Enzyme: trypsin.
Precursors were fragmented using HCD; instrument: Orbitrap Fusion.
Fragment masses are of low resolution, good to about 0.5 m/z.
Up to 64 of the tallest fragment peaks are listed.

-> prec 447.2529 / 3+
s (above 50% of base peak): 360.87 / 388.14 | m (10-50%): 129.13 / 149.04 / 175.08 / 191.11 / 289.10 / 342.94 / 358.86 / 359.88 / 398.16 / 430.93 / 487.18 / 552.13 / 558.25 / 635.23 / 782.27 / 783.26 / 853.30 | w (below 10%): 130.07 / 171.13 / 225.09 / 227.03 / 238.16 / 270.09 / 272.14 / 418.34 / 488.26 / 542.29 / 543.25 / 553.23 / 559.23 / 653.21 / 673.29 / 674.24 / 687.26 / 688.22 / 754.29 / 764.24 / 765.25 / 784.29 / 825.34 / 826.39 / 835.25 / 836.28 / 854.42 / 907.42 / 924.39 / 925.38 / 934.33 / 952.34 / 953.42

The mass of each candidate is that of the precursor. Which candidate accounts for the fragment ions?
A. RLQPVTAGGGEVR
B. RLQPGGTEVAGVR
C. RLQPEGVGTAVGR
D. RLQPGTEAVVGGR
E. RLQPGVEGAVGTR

The answer is D. b and y ions matched to peaks: 3 for A, 4 for B, 4 for C, 13 for D and 4 for E.

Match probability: 99%
Labelled peaks: y4 = 388.14 | y3 = 289.10 | b3 = 398.16 | y5 = 487.18 | y6 = 558.25 | b7 = 782.27 | b8 = 853.30 | a1 = 129.13 | b7 M+1 = 783.26 | y1 = 175.08 | b5 = 552.13 | b8 M+1 = 854.42 | y3-NH3 = 272.14 | y5 M+1 = 488.26 | y6 M+1 = 559.23 | y7 = 687.26 | b6 = 653.21 | b2 = 270.09 | b9 = 952.34 | b8-H2O++ = 418.34 | y10-H2O = 924.39 | b5 M+1 = 553.23 | b9 M+1 = 953.42 | b9-H2O = 934.33